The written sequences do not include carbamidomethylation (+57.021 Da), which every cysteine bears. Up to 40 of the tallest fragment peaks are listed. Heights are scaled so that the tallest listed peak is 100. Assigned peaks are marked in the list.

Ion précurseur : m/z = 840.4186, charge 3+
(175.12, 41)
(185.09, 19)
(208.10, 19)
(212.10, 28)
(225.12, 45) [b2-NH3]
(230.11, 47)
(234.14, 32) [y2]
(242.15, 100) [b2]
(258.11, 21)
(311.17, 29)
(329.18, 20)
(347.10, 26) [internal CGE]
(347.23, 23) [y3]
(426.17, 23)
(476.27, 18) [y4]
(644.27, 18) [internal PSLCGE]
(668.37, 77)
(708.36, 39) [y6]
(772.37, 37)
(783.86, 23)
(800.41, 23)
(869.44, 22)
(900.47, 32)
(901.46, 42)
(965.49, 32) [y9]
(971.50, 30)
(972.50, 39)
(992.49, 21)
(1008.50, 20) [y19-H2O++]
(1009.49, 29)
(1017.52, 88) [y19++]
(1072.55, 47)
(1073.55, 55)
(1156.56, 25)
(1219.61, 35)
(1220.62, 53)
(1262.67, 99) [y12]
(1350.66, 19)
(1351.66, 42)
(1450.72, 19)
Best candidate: IQEDPSLCGEKPSISAVTMELSK
Certainty: 90%
Could also be: none in contention
Modifications: only the fixed ones
Monoisotopic mass: 2518.2295 Da
Precursor mass error: +1.8 ppm
Share of listed intensity explained: 37%
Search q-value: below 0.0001
Protein match: COMM domain-containing protein 9 (Commd9, Q8K2Q0)

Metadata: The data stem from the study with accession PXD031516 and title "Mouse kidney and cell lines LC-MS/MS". The specimen is from Mus musculus. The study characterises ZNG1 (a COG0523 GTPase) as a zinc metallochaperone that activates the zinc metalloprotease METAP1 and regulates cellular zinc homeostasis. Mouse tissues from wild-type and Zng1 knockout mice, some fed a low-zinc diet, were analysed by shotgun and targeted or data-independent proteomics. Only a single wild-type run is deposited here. Sample details: genotype: wild type. The protein sample was treated with trypsin for digestion. Fragmentation type: HCD.